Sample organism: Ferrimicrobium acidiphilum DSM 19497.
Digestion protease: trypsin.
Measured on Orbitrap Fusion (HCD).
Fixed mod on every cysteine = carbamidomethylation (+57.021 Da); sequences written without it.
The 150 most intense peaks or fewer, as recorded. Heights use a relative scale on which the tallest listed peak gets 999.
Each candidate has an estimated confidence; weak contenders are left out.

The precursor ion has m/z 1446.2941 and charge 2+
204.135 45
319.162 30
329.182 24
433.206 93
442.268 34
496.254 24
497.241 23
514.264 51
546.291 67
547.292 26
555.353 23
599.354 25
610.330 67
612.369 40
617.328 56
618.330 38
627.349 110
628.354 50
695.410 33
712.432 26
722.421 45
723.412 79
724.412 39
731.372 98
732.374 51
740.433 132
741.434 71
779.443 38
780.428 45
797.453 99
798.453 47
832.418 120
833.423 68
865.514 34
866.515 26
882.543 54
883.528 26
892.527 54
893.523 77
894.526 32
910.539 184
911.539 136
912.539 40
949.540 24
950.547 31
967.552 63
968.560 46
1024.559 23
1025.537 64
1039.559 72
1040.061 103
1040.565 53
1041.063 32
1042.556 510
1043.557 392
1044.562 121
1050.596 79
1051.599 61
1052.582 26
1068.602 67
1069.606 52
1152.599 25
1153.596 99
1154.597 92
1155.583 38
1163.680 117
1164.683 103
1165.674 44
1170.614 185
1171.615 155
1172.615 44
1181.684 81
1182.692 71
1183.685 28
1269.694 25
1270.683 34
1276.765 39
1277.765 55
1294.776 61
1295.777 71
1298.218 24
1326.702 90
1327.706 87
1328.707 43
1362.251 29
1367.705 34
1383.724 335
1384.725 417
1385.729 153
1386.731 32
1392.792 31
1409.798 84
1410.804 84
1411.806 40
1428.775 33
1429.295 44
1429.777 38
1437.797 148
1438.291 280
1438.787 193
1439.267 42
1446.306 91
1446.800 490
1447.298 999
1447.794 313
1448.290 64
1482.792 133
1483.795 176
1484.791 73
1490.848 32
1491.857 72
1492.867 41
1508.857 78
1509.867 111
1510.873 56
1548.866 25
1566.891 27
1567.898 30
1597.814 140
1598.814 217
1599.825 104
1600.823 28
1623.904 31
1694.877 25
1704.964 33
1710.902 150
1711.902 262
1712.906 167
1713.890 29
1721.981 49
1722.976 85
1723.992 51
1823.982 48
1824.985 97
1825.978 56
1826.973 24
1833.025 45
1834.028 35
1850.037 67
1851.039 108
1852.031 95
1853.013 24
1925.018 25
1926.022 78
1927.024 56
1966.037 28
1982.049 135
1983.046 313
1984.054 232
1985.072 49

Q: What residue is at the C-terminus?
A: It is lysine (K).

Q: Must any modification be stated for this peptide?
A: No reportable modification.

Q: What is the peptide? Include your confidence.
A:
#1 LGQSQLLGLGTILDVGGVQPLTNALNDGK (confidence 98%)

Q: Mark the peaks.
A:
ion	m/z
y2	204.135
y3	319.162
internal SQL	329.182
y4	433.206
internal SQLL	442.268
b5-H2O	496.254
b5-NH3	497.241
b5	514.264
y5	546.291
y5 M+1	547.292
a6	599.354
b6-NH3	610.330
y6	617.328
y6 M+1	618.330
b6	627.349
b6 M+1	628.354
a7	712.432
b7-H2O	722.421
b7-NH3	723.412
b7-NH3 M+1	724.412
y7	731.372
y7 M+1	732.374
b7	740.433
b7 M+1	741.434
b8-H2O	779.443
b8-NH3	780.428
b8	797.453
b8 M+1	798.453
y8	832.418
y8 M+1	833.423
a9	882.543
b9-H2O	892.527
b9-NH3	893.523
b9-NH3 M+1	894.526
b9	910.539
b9 M+1	911.539
b9 M+2	912.539
b10-H2O	949.540
b10-NH3	950.547
b10	967.552
b10 M+1	968.560
y10-H2O	1024.559
y10-NH3	1025.537
y21-NH3^2	1039.559
y21-NH3^2 M+1	1040.061
y21-NH3^2 M+2	1040.565
y21-NH3^2 M+3	1041.063
y10	1042.556
y10 M+1	1043.557
y10 M+2	1044.562
b11-H2O	1050.596
b11-H2O M+1	1051.599
b11	1068.602
b11 M+1	1069.606
y11-H2O	1152.599
y11-NH3	1153.596
y11-NH3 M+1	1154.597
b12-H2O	1163.680
b12-H2O M+1	1164.683
y11	1170.614
y11 M+1	1171.615
y11 M+2	1172.615
b12	1181.684
b12 M+1	1182.692
y12	1269.694
b13-H2O	1276.765
b13-NH3	1277.765
b13	1294.776
b13 M+1	1295.777
y13	1326.702
y13 M+1	1327.706
y13 M+2	1328.707
y14	1383.724
y14 M+1	1384.725
y14 M+2	1385.729
y14 M+3	1386.731
b14-NH3	1392.792
b14	1409.798
b14 M+1	1410.804
b14 M+2	1411.806
prec-NH3^2	1437.797
prec-NH3^2 M+1	1438.291
prec-NH3^2 M+2	1438.787
prec^2	1446.306
y15	1482.792
y15 M+1	1483.795
y15 M+2	1484.791
b15-H2O	1490.848
b15-NH3	1491.857
b15-NH3 M+1	1492.867
b15	1508.857
b15 M+1	1509.867
b15 M+2	1510.873
b16-NH3	1548.866
y16	1597.814
y16 M+1	1598.814
y16 M+2	1599.825
y16 M+3	1600.823
b18-NH3	1704.964
y17	1710.902
y17 M+1	1711.902
y17 M+2	1712.906
b18	1721.981
b18 M+1	1722.976
b18 M+2	1723.992
y18	1823.982
y18 M+1	1824.985
y18 M+2	1825.978
y18 M+3	1826.973
b19-NH3	1833.025
b19-NH3 M+1	1834.028
b19	1850.037
b19 M+1	1851.039
b19 M+2	1852.031
y19	1925.018
y20	1982.049
y20 M+1	1983.046
y20 M+2	1984.054
y20 M+3	1985.072

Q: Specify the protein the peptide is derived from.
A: D-alanyl-D-alanine carboxypeptidase (FEAC_08450, A0A0D8FWD0), residues 289 to 317.

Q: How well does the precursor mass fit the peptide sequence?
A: Compared with the calculated m/z (1446.2955), the error amounts to -0.9 ppm.

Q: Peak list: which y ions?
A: y2, y3, y4, y5, y6, y7, y8, y10, y11, y12, y13, y14, y15, y16, y17, y18, y19 and y20.

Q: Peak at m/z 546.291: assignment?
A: At m/z 546.291: y5, corresponding to the last 5 residues (LNDGK), charge 1+.